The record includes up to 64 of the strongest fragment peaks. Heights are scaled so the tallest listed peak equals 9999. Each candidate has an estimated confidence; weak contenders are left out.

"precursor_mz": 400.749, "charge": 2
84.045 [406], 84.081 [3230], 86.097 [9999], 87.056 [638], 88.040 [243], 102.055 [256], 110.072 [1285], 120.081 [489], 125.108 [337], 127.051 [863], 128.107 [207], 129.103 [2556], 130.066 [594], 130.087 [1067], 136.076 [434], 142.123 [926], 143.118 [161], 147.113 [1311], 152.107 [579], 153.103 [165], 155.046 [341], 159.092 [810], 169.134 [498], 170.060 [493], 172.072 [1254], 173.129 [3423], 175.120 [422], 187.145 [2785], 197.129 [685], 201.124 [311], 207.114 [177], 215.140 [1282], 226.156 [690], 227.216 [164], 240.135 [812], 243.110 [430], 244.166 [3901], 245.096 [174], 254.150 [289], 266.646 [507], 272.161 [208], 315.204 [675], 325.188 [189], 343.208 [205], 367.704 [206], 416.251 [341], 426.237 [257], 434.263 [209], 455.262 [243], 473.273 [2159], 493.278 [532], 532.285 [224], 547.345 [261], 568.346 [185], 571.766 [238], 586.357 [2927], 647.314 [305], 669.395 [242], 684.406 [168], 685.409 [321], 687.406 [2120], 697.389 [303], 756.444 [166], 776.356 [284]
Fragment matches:
147.113  y1
244.166  y2
315.204  y3
416.251  y4
473.273  y5
586.357  y6
687.406  y7
215.140  b2
129.103  y1-H2O
130.087  y1-NH3
226.156  y2-H2O
455.262  y5-H2O
568.346  y6-H2O
669.395  y7-H2O
197.129  b2-H2O
187.145  a2
254.150  int(TLG-H2O)
272.161  int(TLG)
84.081  imm K-NH3
86.097  imm L/I
Best match: LTLGTAPK
Confidence in the match: almost certain
Monoisotopic mass: 799.4804 Da | Explained intensity: 63% | Backbone bonds with an ion: 7 of 7 | Neutral mass: 799.483 Da | Order not fixed by the main ion series: none

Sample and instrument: Source organism: Danio rerio. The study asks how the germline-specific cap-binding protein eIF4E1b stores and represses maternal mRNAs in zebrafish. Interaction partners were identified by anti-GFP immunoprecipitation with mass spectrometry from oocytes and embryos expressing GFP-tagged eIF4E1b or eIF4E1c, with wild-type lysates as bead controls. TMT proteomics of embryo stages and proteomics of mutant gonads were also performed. The digest was prepared with trypsin. Fragmentation was done with HCD.